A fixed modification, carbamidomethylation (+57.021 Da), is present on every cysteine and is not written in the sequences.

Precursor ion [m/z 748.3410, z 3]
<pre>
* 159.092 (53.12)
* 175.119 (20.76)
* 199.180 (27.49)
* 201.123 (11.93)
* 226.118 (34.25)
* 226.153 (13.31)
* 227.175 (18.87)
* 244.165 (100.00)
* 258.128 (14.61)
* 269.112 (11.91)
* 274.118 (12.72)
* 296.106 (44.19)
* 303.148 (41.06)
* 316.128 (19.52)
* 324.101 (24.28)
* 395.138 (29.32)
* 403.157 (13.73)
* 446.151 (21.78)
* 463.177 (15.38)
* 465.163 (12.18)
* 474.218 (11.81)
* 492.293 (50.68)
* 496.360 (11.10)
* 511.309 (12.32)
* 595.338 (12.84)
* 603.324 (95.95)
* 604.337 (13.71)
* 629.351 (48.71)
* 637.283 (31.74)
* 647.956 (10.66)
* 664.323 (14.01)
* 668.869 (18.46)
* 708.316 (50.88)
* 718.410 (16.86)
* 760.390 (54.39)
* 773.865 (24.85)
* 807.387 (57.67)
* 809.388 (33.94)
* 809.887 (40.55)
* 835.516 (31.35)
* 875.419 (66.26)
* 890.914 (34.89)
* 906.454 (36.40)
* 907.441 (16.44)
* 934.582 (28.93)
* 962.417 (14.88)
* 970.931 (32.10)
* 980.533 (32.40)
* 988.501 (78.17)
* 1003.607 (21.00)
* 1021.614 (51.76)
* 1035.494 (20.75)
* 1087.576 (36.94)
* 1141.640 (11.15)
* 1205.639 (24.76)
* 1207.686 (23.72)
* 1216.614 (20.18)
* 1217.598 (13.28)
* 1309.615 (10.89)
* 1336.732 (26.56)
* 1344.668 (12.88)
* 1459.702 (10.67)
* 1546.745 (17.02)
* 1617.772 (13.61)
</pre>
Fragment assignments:
| m/z | ion |
|---|---|
| 175.119 | y1 +R |
| 492.293 | y4 +GFL |
| 629.351 | y5 +H |
| 760.390 | y6 +M |
| 875.419 | y7 +D |
| 988.501 | y8 +L |
| 1087.576 | y9 +V |
| 1216.614 | y10 +E |
| 1344.668 | y11 +Q |
| 1459.702 | y12 +D |
| 1546.745 | y13 +S |
| 773.865 | y13++ |
| 1617.772 | y14 +A |
| 809.388 | y14++ |
| 890.914 | y15++ +Y |
| 970.931 | y16++ +C |
| 303.148 | b2 +[Carbamyl]-MK |
| 463.177 | b3 +C |
| 664.323 | y11-NH3++ |
| 962.417 | y16-NH3++ |
| 446.151 | b3-NH3 |
| 395.138 | internal-CYA |
| 809.887 | y14++ M+1 |
Best hit: [Carbamyl]-MKCYASDQEVLDMHGFLR (99%)
Modified residues: carbamylation on the N-terminus | Error: +1.9 ppm | Cleavages seen: 14 of 17 | Protein match: Protein PML (PML, P29590) | Taxon: Homo sapiens

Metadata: Sample origin: Homo sapiens. Sample conditions: strain: LoVo. The proteins had been digested by trypsin. The spectra were recorded with HCD fragmentation.